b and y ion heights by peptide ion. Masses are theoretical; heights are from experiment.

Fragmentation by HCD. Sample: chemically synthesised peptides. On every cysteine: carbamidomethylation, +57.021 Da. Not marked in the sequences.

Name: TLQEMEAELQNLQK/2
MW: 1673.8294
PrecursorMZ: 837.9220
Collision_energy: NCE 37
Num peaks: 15
147.113 39 y1
215.139 94 b2
275.171 54 y2
343.198 59 b3
388.255 50 y3
472.240 34 b4
502.298 100 y4
603.281 4 b5
630.357 50 y5
743.441 71 y6
872.484 44 y7
943.521 65 y8
1072.563 40 y9
1203.604 29 y10
1332.646 17 y11

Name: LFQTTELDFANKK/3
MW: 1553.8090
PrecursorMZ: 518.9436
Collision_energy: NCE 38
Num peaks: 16
147.113 94 y1
261.160 38 b2
275.208 38 y2
361.695 11 y6++
389.251 59 y3
418.237 10 y7++
460.288 62 y4
533.282 18 y9++
583.806 12 y10++
607.356 96 y5
722.383 100 y6
835.467 73 y7
964.510 33 y8
1065.557 38 y9
1166.573 35 b10
1166.605 35 y10

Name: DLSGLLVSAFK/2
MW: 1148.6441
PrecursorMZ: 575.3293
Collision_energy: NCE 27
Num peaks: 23
147.113 6 y1
229.118 66 b2
294.181 7 y2
316.150 13 b3
332.705 1 y6++
365.218 6 y3
373.172 11 b4
389.247 2 y7++
417.758 1 y8++
452.250 28 y4
461.274 4 y9++
486.256 12 b5
517.816 1 y10++
551.319 31 y5
599.340 5 b6
664.403 46 y6
698.408 2 b7
777.487 10 y7
785.440 1 b8
834.508 34 y8
856.477 1 b9
921.540 100 y9
1003.546 1 b10

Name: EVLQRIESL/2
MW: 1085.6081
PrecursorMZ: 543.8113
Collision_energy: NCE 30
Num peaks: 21
132.102 25 y1
219.134 52 y2
229.118 28 b2
313.685 1 b5++
342.202 3 b3
348.177 2 y3
373.214 1 y6++
429.756 11 y7++
434.748 1 b7++
461.261 1 y4
470.261 1 b4
478.264 1 b8++
479.290 1 y8++
617.362 32 y5
626.362 8 b5
739.446 10 b6
745.420 60 y6
858.504 100 y7
868.489 31 b7
955.521 8 b8
957.573 3 y8

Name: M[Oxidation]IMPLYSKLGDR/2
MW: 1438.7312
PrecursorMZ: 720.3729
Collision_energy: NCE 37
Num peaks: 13
175.119 50 y1
261.127 55 b2
347.167 7 y3
392.167 21 b3
460.251 9 y4
524.793 11 y9++
588.346 8 y5
675.378 21 y6
838.442 29 y7
951.526 21 y8
1048.579 100 y9
1179.619 47 y10
1265.627 9 b11

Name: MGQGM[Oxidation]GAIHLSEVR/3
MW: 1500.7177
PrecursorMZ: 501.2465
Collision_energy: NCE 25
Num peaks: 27
175.119 3 y1
189.069 9 b2
274.187 10 y2
317.128 6 b3
370.706 7 y6++
374.149 1 b4
403.230 1 y3
427.248 3 y7++
450.197 3 b9++
462.767 2 y8++
490.262 10 y4
491.277 14 y9++
506.739 1 b10++
550.255 1 b11++
564.795 8 y10++
593.306 65 y11++
603.346 10 y5
614.776 1 b12++
649.243 1 b7
657.335 16 y12++
685.846 100 y13++
740.405 10 y6
762.327 2 b8
853.489 4 y7
924.526 1 y8
981.548 3 y9
1185.604 1 y11

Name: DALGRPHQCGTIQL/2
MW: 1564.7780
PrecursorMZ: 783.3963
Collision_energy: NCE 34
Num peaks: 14
132.102 21 y1
187.071 29 b2
260.160 27 y2
300.155 16 b3
438.228 29 b8++
513.278 58 b5
518.243 29 b9++
546.754 45 b10++
597.278 100 b11++
653.820 18 b12++
717.849 24 b13++
747.390 56 b7
875.448 39 b8
1306.632 14 b12